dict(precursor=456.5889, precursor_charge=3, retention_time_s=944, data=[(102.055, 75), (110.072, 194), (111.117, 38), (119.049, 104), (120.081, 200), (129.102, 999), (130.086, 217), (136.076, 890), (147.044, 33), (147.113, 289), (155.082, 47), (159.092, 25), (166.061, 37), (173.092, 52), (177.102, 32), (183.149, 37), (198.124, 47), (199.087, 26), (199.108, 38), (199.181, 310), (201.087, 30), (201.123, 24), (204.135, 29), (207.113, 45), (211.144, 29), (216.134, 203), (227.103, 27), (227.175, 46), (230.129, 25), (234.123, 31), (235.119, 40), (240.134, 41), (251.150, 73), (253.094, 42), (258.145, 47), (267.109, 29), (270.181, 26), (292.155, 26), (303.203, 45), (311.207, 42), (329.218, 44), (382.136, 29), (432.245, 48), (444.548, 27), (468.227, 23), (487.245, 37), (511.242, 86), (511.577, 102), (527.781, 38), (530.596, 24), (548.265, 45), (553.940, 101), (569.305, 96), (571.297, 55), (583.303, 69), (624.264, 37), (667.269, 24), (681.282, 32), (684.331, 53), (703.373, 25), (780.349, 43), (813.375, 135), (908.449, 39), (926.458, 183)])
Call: IISKIEN(deam)HEGVK
Reliability: 0.99
Precursor mass error: -0.6 ppm | Bonds covered: 9 of 11 | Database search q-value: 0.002 | Protein match: Pyruvate kinase PKLR (Pklr, P53657) | Location: 310-321 | Order not shown by the fragments: G10-V11
Annotation: 129.10 -> y(1)-H2O, 199.18 -> a(2), 147.11 -> y(1), 130.09 -> y(1)-NH3, 110.07 -> imm. H, 926.46 -> y(8), 813.38 -> y(7), 569.31 -> y(5), 102.06 -> imm. E, 571.30 -> y(10) 2+, 684.33 -> y(6), 432.25 -> y(4), 227.18 -> b(2), 303.20 -> y(3), 329.22 -> int. ISK, 311.21 -> int. ISK-H2O, 908.45 -> y(8)-H2O, 527.78 -> y(9) 2+, 382.14 -> int. EN(deam)H

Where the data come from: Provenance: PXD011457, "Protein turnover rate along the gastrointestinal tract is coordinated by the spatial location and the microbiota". Organism(s): Mus musculus. The sample: fraction: SAX fraction pH 3. The enzyme used for digestion was trypsin. Fragmentation = HCD.